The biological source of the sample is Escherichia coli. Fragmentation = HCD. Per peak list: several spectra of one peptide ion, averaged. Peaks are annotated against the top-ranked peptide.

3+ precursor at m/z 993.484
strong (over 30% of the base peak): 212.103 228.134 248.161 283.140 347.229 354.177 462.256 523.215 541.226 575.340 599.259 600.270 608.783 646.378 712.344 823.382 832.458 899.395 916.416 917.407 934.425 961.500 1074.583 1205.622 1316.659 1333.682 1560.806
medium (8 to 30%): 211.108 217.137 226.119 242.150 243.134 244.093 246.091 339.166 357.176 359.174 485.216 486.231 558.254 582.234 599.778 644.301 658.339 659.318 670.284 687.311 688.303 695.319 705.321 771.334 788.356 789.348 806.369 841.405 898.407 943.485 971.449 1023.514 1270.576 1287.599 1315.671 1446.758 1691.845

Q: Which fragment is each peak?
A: 211.108 b2-NH3, 212.103 int(PN), 226.119 int(QP), 228.134 b2, 242.150 int(IQ), 243.134 int(LE), 244.093 int(EN), 246.091 int(MN), 248.161 y2, 283.140 int(PNA), 339.166 b3-H2O, 347.229 y3, 354.177 int(PNAA), 357.176 b3, 359.174 int(MNI), 462.256 y4, 485.216 int(PNAAM), 486.231 int(WALD), 541.226 b5-NH3, 558.254 b5, 575.340 y5, 599.259 int(PNAAMN), 600.270 int(PNAAMN)+i, 646.378 y6, 658.339 y11-H2O²⁺, 687.311 b6-H2O, 688.303 b6-H2O+i, 705.321 b6, 788.356 b7-H2O, 789.348 b7-NH3, 806.369 b7, 832.458 y7, 916.416 b8-H2O, 917.407 b8-NH3, 934.425 b8, 943.485 y8-H2O, 961.500 y8, 1074.583 y9, 1205.622 y10, 1270.576 b12-NH3, 1287.599 b12, 1315.671 y11-H2O, 1316.659 y11-NH3, 1333.682 y11, 1446.758 y12, 1560.806 y13, 1691.845 y14

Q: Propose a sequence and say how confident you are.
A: QVENSFTQPNAAMNIQMLEWALDVTK (99%)